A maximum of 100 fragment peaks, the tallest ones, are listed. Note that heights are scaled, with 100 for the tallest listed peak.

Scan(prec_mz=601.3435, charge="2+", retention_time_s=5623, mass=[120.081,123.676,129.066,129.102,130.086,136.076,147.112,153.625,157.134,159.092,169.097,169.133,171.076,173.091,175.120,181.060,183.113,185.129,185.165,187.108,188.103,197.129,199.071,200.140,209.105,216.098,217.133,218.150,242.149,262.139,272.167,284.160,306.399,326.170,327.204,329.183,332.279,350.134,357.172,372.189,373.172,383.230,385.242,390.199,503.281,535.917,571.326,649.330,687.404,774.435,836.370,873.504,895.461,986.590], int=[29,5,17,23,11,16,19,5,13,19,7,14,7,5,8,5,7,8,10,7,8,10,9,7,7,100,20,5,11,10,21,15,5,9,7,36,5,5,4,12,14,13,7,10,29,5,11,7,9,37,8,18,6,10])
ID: TNLVSAILQDK
How sure: firm
Modifications: none; Intensity explained: 57%; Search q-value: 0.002; Specificity: one end was not made by the enzyme
What each peak is: y(1) 147.112 | y(2) 262.139 | y(3) 390.199 | y(4) 503.281 | y(6) 687.404 | y(7) 774.435 | y(8) 873.504 | y(9) 986.590 | b(2) 216.098 | b(3) 329.183 | y(1)-H2O 129.102 | y(1)-NH3 130.086 | y(3)-H2O 372.189 | y(3)-NH3 373.172 | b(2)-NH3 199.071 | a(2) 188.103 | int. AI-CO 157.134 | int. VS-H2O 169.097 | int. AI 185.129 | int. VS 187.108 | int. LQ 242.149 | int. NLV 327.204 | int. SAIL 385.242

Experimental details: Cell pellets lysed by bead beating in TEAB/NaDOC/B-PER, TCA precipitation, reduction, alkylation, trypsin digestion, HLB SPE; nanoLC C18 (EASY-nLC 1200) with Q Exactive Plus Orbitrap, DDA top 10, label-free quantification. Sample details: organism: Clostridium kluyveri-dominated enrichment culture; material: cell pellet; medium: mineral medium. enzyme=trypsin. The method of fragmentation was HCD.